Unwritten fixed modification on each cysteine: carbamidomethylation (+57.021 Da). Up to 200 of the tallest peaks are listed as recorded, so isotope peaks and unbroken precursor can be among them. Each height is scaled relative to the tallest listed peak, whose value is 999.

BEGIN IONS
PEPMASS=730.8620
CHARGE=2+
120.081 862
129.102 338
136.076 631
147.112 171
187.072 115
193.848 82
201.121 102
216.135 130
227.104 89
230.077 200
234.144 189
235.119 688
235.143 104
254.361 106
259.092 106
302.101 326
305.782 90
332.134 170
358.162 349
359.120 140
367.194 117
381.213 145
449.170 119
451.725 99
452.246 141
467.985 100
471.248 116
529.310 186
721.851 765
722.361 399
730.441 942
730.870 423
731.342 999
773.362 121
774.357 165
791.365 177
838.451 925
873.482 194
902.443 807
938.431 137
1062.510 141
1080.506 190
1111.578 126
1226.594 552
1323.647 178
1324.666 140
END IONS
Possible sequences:
  HPDENVVFAAFSK (confidence 0.99)
Molecular formula: C67H97N17O20
Calculated monoisotopic mass: 1459.7096 Da
Error: -0.1 ppm
Cleavages seen: 9 of 12
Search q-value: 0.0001
Residues the ladder does not order: E4-V7
Ions assigned: 147.112 y1, 234.144 y2, 381.213 y3, 452.246 y4, 1111.578 y10, 1226.594 y11, 1323.647 y12, 235.119 b2, 791.365 b7, 938.431 b8, 1080.506 b10, 129.102 y1-H2O, 216.135 y2-H2O, 332.134 b3-H2O, 773.362 b7-H2O, 1062.510 b10-H2O, 721.851 precursor-H2O++, 359.120 internal DEN, 120.081 imm. F

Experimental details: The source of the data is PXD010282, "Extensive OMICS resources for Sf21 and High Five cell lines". Species listed for the study: Spodoptera frugiperda and Trichoplusia ni. Sample conditions: strain: High Five; material: cells; extract: tryptic peptides, high pH reversed-phase prefractionated; method: MaxQuant Andromeda peak list, HCD FTMS. Cleaved with trypsin. Where isotope peaks gave a fragment's charge, it was converted to its singly charged m/z.